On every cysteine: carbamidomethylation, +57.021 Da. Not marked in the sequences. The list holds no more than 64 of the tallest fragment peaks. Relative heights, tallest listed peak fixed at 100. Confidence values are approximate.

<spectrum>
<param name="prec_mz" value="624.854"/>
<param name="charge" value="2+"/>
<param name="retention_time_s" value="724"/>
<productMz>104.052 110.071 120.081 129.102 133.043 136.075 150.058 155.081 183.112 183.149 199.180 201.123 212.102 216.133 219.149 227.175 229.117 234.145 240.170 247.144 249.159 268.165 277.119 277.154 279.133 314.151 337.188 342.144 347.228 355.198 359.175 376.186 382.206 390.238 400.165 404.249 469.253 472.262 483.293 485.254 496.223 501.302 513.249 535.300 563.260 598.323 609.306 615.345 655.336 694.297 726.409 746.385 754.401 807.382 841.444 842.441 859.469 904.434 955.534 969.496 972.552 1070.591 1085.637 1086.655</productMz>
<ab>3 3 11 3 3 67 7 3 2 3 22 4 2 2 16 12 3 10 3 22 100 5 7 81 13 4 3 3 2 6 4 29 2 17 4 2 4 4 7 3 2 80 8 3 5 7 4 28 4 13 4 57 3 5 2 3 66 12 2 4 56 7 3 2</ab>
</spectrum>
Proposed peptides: {"YLIIMNPGISK": 0.99}
Modifications: none
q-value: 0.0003
Neutral mass: 1247.693 Da
Residues the ladder does not order: S10-K11
Matched peaks:
234.145,y2
347.228,y3
404.249,y4
501.302,y5
615.345,y6
746.385,y7
859.469,y8
972.552,y9
1085.637,y10
277.154,b2
390.238,b3
129.102,y1-18
216.133,y2-18
483.293,y5-18
598.323,y6-17
842.441,y8-17
955.534,y9-17
249.159,a2
155.081,PG internal
183.112,IS-18 internal
199.180,LI-28 internal
201.123,IS internal
212.102,NP internal
227.175,LI internal
268.165,PGI internal
355.198,PGIS internal
359.175,IMN internal
382.206,NPGI internal
400.165,MNPG internal
104.052,M immonium
136.075,Y immonium

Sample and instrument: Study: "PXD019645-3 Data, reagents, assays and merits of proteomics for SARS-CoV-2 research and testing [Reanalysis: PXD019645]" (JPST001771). Conditions of this sample: material: cells. The sample was digested using trypsin. Spectra were acquired on Orbitrap Fusion Lumos.